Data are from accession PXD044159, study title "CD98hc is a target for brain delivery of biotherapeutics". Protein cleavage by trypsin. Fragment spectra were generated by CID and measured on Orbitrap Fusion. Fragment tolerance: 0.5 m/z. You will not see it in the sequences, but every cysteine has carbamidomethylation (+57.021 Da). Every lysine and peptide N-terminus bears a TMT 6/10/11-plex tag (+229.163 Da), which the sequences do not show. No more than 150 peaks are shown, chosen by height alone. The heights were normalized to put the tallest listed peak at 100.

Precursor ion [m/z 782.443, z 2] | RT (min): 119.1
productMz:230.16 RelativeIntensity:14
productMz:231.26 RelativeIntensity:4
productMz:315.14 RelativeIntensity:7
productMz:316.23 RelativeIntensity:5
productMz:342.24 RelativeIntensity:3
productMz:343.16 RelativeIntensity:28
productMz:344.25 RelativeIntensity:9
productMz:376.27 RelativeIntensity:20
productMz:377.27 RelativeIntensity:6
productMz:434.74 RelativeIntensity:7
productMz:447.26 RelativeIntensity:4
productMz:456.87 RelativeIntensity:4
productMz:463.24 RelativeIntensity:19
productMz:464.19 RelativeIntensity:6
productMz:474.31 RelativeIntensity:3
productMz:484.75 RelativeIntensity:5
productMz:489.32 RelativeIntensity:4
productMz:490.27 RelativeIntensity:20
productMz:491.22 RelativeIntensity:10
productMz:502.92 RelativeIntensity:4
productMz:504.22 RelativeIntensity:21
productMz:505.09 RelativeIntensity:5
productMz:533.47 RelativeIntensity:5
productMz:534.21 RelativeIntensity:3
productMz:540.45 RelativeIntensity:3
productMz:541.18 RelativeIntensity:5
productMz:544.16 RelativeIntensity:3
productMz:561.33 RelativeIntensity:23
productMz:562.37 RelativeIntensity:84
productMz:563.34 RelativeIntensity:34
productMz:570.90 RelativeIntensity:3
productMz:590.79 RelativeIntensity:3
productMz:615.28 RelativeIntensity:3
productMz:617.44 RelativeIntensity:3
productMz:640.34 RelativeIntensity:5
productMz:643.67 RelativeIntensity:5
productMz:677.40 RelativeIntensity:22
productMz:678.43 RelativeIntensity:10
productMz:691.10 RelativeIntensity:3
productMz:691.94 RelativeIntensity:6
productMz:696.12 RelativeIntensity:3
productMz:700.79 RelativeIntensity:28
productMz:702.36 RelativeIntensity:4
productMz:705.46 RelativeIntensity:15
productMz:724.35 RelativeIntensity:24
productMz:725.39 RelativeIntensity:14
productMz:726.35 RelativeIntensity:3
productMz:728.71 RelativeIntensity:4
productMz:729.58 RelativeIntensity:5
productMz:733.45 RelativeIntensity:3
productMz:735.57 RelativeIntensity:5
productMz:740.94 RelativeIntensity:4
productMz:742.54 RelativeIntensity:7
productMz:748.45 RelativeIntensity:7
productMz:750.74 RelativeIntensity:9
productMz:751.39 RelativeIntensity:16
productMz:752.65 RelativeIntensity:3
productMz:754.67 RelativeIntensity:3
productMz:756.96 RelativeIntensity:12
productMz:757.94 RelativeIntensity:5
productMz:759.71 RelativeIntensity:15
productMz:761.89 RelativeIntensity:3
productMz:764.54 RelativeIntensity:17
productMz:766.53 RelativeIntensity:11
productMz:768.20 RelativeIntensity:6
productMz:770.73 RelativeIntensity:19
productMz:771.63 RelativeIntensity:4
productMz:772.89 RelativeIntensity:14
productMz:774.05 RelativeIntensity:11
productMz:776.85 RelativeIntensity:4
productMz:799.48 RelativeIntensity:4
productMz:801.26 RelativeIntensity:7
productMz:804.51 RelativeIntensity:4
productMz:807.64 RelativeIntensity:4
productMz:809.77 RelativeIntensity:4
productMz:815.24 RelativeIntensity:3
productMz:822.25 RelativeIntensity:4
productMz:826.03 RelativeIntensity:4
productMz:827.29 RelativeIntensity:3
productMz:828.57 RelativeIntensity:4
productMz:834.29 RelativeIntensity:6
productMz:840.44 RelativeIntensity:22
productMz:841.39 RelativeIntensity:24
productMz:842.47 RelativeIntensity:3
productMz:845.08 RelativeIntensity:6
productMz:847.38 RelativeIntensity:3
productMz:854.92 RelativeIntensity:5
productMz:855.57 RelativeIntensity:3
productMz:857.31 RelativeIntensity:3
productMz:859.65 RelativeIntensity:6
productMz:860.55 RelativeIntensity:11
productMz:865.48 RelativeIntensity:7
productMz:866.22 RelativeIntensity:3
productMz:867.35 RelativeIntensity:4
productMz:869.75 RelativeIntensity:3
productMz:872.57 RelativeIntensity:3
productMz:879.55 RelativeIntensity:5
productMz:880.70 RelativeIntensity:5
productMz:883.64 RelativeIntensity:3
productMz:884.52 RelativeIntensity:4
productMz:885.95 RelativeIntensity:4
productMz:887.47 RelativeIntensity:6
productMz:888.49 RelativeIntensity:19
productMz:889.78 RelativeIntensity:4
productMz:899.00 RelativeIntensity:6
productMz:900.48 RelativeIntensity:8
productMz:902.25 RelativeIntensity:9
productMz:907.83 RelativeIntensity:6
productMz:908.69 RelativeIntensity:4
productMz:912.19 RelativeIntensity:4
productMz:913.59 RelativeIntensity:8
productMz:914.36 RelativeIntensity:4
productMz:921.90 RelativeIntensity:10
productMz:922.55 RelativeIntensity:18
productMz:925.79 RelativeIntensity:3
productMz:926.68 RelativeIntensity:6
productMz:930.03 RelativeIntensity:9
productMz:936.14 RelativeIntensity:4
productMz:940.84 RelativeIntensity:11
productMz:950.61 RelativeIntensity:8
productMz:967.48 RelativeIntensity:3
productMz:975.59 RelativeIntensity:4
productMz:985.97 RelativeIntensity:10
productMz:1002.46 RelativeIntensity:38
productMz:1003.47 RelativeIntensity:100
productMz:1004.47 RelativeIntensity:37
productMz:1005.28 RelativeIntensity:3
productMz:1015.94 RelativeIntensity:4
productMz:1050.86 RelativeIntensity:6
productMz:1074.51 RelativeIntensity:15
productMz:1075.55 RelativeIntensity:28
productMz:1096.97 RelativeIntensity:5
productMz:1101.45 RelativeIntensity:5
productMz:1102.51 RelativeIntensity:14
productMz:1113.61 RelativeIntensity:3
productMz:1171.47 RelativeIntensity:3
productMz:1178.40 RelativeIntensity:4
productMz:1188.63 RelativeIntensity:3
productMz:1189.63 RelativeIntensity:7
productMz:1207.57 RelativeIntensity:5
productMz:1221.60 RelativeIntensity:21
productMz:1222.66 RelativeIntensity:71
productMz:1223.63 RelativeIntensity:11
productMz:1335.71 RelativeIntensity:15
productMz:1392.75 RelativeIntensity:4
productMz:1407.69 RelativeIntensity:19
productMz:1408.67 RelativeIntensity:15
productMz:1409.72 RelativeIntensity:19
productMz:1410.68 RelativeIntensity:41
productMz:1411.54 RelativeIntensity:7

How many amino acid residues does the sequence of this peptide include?
The peptide is 9 residues long.

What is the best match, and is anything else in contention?
#1 IFAYYDVSK (very strong, 99%)

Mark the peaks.
| m/z | ion |
|---|---|
| 1003.47 | y6 |
| 562.37 | y3 |
| 1002.46 | b6 |
| 1004.47 | y6 isotope |
| 563.34 | y3 isotope |
| 343.16 | b1 |
| 724.35 | b4 |
| 561.33 | b3 |
| 677.40 | y4 |
| 840.44 | y5 |
| 1221.60 | y8 |
| 376.27 | y1 |
| 490.27 | b2 |
| 463.24 | y2 |
| 1074.51 | y7 |
| 725.39 | b4 isotope |
| 678.43 | y4 isotope |
| 315.14 | a1 |
| 377.27 | y1 isotope |
| 887.47 | b5 |
| 464.19 | y2 isotope |
| 1101.45 | b7 |
| 1188.63 | b8 |

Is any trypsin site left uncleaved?
No site was missed.

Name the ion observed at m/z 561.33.
The ion b3 gives the peak at m/z 561.33; it corresponds to the first 3 residues (IFA), charge 1+.

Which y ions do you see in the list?
y1, y2, y3, y4, y5, y6, y7 and y8.

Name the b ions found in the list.
b1, b2, b3, b4, b5, b6, b7 and b8.